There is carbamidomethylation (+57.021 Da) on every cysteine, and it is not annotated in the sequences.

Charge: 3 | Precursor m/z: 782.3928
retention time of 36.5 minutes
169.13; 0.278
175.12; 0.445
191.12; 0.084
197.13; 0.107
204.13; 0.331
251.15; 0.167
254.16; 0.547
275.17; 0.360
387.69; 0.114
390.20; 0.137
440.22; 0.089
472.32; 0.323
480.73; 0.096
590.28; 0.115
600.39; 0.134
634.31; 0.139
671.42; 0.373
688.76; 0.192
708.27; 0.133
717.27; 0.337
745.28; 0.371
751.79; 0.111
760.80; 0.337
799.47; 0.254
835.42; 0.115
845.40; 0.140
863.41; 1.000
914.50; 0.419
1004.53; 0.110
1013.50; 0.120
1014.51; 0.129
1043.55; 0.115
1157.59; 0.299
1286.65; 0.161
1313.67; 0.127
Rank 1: RPHQDGTAPVENEDQAQALIR - 99%
Mods: none
Formula: C97H157N33O35
Calculated mass: 2344.1520 Da
Mass error: +2.0 ppm
Share of listed intensity explained: 61%
From protein: Oxidoreductase domain protein (Pden_1680, A1B2N3)
Residues: 221-241
Taxon: Paracoccus denitrificans
Residues whose order the peaks leave open: R1-P2, H3-D5, G6-A8, A18-I20
Ions assigned: {"175.12": "y1", "472.32": "y4", "600.39": "y5", "671.42": "y6", "799.47": "y7", "914.50": "y8", "1043.55": "y9", "1157.59": "y10", "1286.65": "y11", "254.16": "b2", "634.31": "b5", "863.41": "b8", "480.73": "b9²⁺", "387.69": "b7-H2O²⁺", "845.40": "b8-H2O", "835.42": "a8", "169.13": "internal-PV-CO", "197.13": "internal-PV"}

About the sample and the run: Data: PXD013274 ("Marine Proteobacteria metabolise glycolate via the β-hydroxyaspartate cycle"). This sample is of Paracoccus denitrificans PD1222 origin. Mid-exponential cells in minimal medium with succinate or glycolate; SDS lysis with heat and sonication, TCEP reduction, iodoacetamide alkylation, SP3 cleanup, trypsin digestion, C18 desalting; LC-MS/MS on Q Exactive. Sample details: strain: PD1222; material: cells; time: mid-exponential phase; extract: SDS lysate, tryptic peptides (SP3). Digestion: trypsin. Which instrument? Q Exactive.